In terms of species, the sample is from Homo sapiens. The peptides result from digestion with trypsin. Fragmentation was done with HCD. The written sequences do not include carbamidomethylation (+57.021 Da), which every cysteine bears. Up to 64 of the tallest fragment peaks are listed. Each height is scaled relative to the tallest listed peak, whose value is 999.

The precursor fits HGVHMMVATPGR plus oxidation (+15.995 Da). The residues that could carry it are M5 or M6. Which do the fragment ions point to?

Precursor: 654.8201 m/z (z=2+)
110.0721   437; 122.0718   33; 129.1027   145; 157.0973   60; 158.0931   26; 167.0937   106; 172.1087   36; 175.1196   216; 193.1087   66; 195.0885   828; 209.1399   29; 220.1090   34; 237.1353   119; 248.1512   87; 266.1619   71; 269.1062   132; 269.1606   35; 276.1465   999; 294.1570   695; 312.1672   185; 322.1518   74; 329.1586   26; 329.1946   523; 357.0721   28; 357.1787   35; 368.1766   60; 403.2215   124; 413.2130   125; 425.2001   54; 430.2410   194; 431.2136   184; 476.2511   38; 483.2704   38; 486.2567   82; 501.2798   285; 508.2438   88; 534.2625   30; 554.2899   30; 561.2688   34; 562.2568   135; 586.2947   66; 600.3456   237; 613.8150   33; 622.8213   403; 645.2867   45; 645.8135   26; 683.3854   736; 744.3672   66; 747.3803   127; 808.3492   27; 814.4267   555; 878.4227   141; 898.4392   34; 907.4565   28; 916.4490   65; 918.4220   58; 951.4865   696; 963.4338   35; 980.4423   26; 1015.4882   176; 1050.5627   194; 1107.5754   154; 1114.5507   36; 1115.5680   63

Evidence: b5 at 562.2568 and y7 at 747.3803. Fits M6. Does not fit M5. The location is M6: HGVHMM(+15.99)VATPGR.

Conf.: very high
Labelled peaks:
  175.1196 y1
  329.1946 y3
  430.2410 y4
  501.2798 y5
  600.3456 y6
  747.3803 y7
  878.4227 y8
  1015.4882 y9
  508.2438 y9 2+
  1114.5507 y10
  586.2947 y11 2+
  195.0885 b2
  294.1570 b3
  431.2136 b4
  562.2568 b5
  808.3492 b7
  980.4423 b9
  158.0931 y1-NH3
  312.1672 y3-NH3
  413.2130 y4-NH3
  483.2704 y5-H2O
  683.3854 y7-CH4SO
  814.4267 y8-CH4SO
  951.4865 y9-CH4SO
  1107.5754 y11-CH4SO
  554.2899 y11-CH4SO 2+
  276.1465 b3-H2O
  916.4490 b9-CH4SO
  167.0937 a2
  266.1619 a3
  403.2215 a4
  534.2625 a5
  622.8213 precursor-CH4SO 2+
  645.8135 precursor-H2O 2+
  129.1027 internal-GV-CO
  157.0973 internal-GV
  209.1399 internal-VH-CO
  237.1353 internal-VH
  269.1062 internal-HM
  368.1766 internal-VHM
  425.2001 internal-GVHM
  110.0721 immonium H